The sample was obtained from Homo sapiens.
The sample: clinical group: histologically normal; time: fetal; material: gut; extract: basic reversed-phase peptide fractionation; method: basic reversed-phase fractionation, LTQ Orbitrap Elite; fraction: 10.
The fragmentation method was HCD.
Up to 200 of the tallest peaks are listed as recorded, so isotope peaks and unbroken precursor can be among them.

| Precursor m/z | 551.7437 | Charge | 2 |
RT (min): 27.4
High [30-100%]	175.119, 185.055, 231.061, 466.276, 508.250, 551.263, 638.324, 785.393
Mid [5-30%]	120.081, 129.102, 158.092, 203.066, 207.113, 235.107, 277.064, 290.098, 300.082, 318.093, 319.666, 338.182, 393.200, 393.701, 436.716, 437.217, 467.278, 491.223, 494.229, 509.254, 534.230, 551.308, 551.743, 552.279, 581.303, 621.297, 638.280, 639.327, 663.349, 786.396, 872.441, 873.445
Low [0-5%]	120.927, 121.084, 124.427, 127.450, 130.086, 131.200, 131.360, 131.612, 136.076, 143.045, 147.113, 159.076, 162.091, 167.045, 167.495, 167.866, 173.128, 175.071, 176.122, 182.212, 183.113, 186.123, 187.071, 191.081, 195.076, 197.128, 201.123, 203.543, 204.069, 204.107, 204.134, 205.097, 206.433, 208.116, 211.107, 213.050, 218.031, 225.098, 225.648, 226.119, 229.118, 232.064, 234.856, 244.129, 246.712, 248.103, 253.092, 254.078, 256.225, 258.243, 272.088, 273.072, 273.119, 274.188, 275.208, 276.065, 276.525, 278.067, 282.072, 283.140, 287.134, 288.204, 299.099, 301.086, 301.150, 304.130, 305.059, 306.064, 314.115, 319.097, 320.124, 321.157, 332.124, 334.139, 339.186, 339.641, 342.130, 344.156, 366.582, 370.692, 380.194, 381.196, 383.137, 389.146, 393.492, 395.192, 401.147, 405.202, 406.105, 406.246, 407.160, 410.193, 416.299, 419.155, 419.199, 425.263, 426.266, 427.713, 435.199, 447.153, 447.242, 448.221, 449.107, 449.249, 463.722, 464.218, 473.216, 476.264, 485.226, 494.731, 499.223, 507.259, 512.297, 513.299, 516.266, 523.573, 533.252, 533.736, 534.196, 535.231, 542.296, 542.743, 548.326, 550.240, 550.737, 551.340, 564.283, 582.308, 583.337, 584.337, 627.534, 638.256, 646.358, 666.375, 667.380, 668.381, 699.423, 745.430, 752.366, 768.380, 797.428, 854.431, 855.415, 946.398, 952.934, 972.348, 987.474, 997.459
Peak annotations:
175.119  y1
338.182  y2
466.276  y3
581.303  y4
638.324  y5
319.666  y5^2
785.393  y6
393.200  y6^2
436.716  y7^2
494.229  y8^2
231.061  b2
318.093  b3
158.092  y1-NH3
321.157  y2-NH3
449.249  y3-NH3
564.283  y4-NH3
621.297  y5-NH3
427.713  y7-H2O^2
485.226  y8-H2O^2
213.050  b2-H2O
300.082  b3-H2O
447.153  b4-H2O
203.066  a2
290.098  a3
542.743  precursor-H2O^2
551.743  precursor^2
205.097  int. FG
207.113  int. SF-CO
235.107  int. SF
244.129  int. DK
301.150  int. GDK
320.124  int. FGD
448.221  int. FGDK
120.081  imm F
136.076  imm Y
121.084  imm F+i
176.122  y1+i
204.069  a2+i
208.116  int. SF-CO+i
232.064  b2+i
301.086  b3-H2O+i
319.097  b3+i
339.186  y2+i
393.701  y6^2+i
437.217  y7^2+i
467.278  y3+i
494.731  y8^2+i
582.308  y4+i
639.327  y5+i
786.396  y6+i
ID: DDSFGDKYR, confident, 99%
Intensity explained: 56%
Bond coverage: 8 of 8
Source protein: Eukaryotic translation initiation factor 4B (EIF4B, P23588)
Organism: Homo sapiens